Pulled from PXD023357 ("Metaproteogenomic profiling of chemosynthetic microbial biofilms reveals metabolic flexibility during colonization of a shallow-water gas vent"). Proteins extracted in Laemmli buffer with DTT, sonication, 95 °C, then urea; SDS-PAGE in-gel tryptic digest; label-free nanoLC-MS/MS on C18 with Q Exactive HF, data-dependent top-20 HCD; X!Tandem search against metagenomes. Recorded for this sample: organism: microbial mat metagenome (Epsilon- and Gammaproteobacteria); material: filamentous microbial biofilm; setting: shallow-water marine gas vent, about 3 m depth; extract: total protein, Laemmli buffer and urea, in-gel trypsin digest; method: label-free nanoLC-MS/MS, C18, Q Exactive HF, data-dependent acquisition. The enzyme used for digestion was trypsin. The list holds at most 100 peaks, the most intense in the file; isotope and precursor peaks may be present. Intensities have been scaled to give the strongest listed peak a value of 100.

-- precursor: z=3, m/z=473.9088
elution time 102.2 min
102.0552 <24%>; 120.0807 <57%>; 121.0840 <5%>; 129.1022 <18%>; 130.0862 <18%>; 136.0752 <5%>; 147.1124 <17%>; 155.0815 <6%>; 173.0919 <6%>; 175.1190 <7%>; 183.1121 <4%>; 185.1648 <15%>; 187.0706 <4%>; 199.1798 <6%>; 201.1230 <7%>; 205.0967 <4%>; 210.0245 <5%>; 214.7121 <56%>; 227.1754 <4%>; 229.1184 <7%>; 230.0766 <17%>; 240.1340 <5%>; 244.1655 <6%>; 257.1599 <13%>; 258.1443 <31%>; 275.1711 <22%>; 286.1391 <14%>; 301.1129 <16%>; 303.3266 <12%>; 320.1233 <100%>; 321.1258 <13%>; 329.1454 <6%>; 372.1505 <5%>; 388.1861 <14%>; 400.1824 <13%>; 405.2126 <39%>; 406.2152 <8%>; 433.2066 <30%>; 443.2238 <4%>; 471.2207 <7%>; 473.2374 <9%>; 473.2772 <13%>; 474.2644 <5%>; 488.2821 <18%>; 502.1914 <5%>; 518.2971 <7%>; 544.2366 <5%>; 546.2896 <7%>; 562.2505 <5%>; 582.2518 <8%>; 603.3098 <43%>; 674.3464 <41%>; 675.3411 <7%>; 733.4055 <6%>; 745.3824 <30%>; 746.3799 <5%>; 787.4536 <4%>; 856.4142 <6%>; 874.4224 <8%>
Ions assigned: 147.11 [y1], 275.17 [y2], 488.28 [y4], 603.31 [y5], 674.35 [y6], 745.38 [y7], 874.42 [y8], 205.10 [b2], 320.12 [b3], 433.21 [b4], 546.29 [b5], 129.10 [y1-H2O], 130.09 [y1-NH3], 257.16 [y2-H2O], 258.14 [y2-NH3], 856.41 [y8-H2O], 405.21 [a4], 518.30 [a5], 187.07 [int(AD)], 199.18 [int(LI-CO)], 201.12 [int(N[Deamidated]L-CO)], 227.18 [int(LI)], 229.12 [int(N[Deamidated]L)], 230.08 [int(DN)], 286.14 [int(GN[Deamidated]L)], 301.11 [int(ADN)], 329.15 [int(DNV)], 372.15 [int(AADN)], 400.18 [int(ADNV)], 102.06 [immonium E], 120.08 [immonium F], 121.08 [immonium F M+1], 321.13 [b3 M+1], 406.22 [a4 M+1], 746.38 [y7 M+1]
Assignment: FGN[Deamidated]LIEAADNVQK
Match confidence: very high
Not ruled out: -
Modified residues: deamidation on N3
Elemental formula: C62H98N16O22
Error: +0.3 ppm
Measured neutral mass: 1418.705 Da